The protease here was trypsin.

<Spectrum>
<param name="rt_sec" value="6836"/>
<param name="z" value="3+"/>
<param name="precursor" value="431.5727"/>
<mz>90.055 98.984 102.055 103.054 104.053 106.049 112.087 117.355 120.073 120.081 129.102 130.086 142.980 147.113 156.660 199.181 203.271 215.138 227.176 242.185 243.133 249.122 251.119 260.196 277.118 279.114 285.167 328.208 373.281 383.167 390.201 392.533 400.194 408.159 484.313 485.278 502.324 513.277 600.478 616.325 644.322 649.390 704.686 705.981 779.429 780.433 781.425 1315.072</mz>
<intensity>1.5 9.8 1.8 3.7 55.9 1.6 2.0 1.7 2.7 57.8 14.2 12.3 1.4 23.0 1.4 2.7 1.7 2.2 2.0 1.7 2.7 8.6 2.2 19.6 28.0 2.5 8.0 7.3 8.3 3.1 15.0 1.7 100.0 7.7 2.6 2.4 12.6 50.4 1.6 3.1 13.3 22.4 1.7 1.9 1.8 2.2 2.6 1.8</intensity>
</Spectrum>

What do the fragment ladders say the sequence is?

Taking the precursor at m/z 431.5727 with its charge of 3+, we get a neutral mass of 1291.696 Da.

y series | from C-terminus | start H2O + H+ (19.018):
y1 147.113: +128.095 = K
y2 260.196: +113.083 = L/I
y3 373.281: +113.085 = L/I
y4 502.324: +129.043 = E
y5 649.390: +147.066 = F
y6 780.433: +131.043 = M
End of the y ladder to MH+: 512.27 = an unread stretch

b series, N-terminal residue first, counted from a proton (1.007):
b2 285.167: +284.160 = possibly Q + R
b3 400.194: +115.027 = D
b4 513.277: +113.083 = L/I
b5 644.322: +131.045 = M

Partial sequence: [284.160 Da]DLMFELLK. I and L are not distinguished.

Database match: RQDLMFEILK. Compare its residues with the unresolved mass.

Gap 284.160 -> RQ (284.160)
The whole peptide comes to 1291.696 Da, against 1291.696 measured.

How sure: near certain
Fragment matches: 400.194 is b3 | 120.081 is imm(F) | 104.053 is imm(M) | 513.277 is b4 | 277.118 is internal FE | 147.113 is y1 | 649.390 is y5 | 260.196 is y2 | 390.201 is internal FEI | 129.102 is y1-18 | 644.322 is b5 | 502.324 is y4 | 130.086 is y1-17 | 249.122 is internal FE-28 | 373.281 is y3 | 285.167 is b2 | 408.159 is internal MFE | 616.325 is a5 | 383.167 is b3-17 | 243.133 is internal EI | 199.181 is internal IL-28 | 484.313 is y4-18 | 279.114 is internal MF | 780.433 is y6 | 251.119 is internal MF-28 | 215.138 is internal EI-28 | 112.087 is imm(R-17) | 227.176 is internal IL | 102.055 is imm(E) | 242.185 is y2-18